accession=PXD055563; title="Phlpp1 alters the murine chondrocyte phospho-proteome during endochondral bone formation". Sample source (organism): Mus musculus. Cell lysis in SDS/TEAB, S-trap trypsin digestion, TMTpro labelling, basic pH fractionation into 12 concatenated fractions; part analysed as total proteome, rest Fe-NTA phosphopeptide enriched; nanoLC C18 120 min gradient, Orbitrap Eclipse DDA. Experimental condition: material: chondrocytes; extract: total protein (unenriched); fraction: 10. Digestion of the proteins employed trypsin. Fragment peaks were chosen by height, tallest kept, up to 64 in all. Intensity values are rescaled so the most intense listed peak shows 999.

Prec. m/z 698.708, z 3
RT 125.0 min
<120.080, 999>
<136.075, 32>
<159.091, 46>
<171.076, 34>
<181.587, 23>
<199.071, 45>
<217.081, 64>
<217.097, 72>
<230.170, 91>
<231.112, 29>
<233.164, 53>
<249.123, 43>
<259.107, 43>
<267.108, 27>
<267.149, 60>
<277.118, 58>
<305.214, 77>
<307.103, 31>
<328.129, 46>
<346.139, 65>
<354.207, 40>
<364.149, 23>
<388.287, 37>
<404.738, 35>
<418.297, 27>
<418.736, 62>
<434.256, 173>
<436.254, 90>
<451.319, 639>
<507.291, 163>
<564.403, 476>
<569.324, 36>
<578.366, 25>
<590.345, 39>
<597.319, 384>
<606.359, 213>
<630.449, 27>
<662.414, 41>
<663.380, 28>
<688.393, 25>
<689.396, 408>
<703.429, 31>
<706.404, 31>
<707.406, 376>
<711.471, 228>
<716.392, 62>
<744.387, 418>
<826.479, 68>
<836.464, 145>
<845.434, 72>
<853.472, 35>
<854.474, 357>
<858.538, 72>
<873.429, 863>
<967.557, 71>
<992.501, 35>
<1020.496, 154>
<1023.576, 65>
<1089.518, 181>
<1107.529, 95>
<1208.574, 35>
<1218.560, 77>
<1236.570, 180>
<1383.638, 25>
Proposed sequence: (+304.21)-EYFEFSEFFLK(+304.21)
Match confidence: 99%
Elemental formula: C91[13C]14H146N14[15N]4O26; Matched intensity: 66%; Bond coverage: 10 of 10; Taxon: Mus musculus; Residues whose order the peaks leave open: none
Matched peaks:
ion	m/z
y1	451.319
y2	564.403
y3	711.471
y4	858.538
b1	434.256
b2	597.319
b3	744.387
b4	873.429
b5	1020.496
b6	1107.529
b7	1236.570
b8	1383.638
b6-H2O	1089.518
b7-H2O	1218.560
a2	569.324
a3	716.392
a4	845.434
a5	992.501
a7	1208.574
int. SE-H2O	199.071
int. SE	217.081
int. FE-CO	249.123
int. FE-H2O	259.107
int. FE	277.118
int. EFS-H2O	346.139
int. EFS	364.149
immonium F	120.080
immonium Y	136.075
intact tag	305.214